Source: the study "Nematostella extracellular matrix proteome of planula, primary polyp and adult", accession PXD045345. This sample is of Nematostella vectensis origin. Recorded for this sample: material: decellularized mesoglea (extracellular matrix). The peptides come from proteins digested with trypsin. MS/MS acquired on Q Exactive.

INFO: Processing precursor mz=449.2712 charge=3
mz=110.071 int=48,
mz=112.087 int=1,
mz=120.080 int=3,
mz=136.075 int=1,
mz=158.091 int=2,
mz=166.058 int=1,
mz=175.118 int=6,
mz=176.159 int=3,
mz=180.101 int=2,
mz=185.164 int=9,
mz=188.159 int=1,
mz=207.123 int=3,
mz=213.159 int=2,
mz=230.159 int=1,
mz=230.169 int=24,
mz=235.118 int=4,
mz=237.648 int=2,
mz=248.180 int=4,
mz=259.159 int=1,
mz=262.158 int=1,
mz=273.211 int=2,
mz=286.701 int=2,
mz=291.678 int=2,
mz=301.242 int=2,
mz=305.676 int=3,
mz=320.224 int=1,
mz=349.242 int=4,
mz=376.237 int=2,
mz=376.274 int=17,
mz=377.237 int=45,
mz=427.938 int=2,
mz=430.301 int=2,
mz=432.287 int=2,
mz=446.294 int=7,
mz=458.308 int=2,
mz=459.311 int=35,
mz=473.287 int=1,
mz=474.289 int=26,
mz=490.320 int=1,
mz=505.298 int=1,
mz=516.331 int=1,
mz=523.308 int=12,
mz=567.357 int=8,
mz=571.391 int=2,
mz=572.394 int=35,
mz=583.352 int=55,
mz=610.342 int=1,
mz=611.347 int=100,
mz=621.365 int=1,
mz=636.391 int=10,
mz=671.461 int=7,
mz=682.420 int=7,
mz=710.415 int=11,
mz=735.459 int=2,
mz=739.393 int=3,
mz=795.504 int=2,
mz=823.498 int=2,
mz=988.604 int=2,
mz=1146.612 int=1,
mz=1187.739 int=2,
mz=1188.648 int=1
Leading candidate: [TMT6plex]-FPHVIM[Oxidation]K[TMT6plex]
Reliability: 99%
PTMs: a TMT 6/10/11-plex tag on the N-terminus, oxidation on M6 and a TMT 6/10/11-plex tag on K7
Formula: C58[13C]8H106N12[15N]2O13S
Monoisotopic mass: 1344.7994 Da
Explained intensity: 87%
Backbone bonds with an ion: 6 of 6
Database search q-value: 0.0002
Observed mass: 1344.792 Da
Stretches of unproven order: none
Ions assigned: 376.274 y1 | 523.308 y2 | 262.158 y2 2+ | 636.391 y3 | 735.459 y4 | 377.237 b1 | 474.289 b2 | 611.347 b3 | 710.415 b4 | 823.498 b5 | 459.311 y2-CH4SO | 505.298 y2-H2O | 230.159 y2-CH4SO 2+ | 572.394 y3-CH4SO | 671.461 y4-CH4SO | 349.242 a1 | 446.294 a2 | 583.352 a3 | 682.420 a4 | 795.504 a5 | 427.938 p-CH4SO 3+ | 185.164 internal-VI-CO | 207.123 internal-PH-CO | 213.159 internal-VI | 235.118 internal-PH | 110.071 Imm-H | 120.080 Imm-F | 230.169 intact tag